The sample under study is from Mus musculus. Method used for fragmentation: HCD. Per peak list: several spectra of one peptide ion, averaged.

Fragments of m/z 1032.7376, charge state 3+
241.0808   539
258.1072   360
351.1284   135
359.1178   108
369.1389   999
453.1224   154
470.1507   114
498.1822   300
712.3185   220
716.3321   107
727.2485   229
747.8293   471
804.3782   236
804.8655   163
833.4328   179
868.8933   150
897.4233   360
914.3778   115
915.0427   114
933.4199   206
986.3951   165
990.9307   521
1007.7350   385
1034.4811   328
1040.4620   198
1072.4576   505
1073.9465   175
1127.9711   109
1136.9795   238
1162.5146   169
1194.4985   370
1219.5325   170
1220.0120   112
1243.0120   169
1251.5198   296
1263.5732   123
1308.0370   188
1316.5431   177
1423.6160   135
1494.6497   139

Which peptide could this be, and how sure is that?
QEQENDEY[Phospho]DEEIAC[Carbamidomethyl]TQHGQM[Oxidation]YLNR - almost certain

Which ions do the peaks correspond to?
- y(7)+, 897.4233
- y(8)+, 1034.4811
- y(10)+, 1263.5732
- y(11)+, 1423.6160
- y(12)+, 1494.6497
- y(12)++, 747.8293
- y(13)++, 804.3782
- y(14)++, 868.8933
- y(15)++, 933.4199
- y(16)++, 990.9307
- b(2)+, 258.1072
- y(7)-CH4SO+, 833.4328
- b(2)-NH3+, 241.0808
- b(3)-NH3+, 369.1389
- b(4)-NH3+, 498.1822
- b(6)-NH3+, 727.2485
- int(END), 359.1178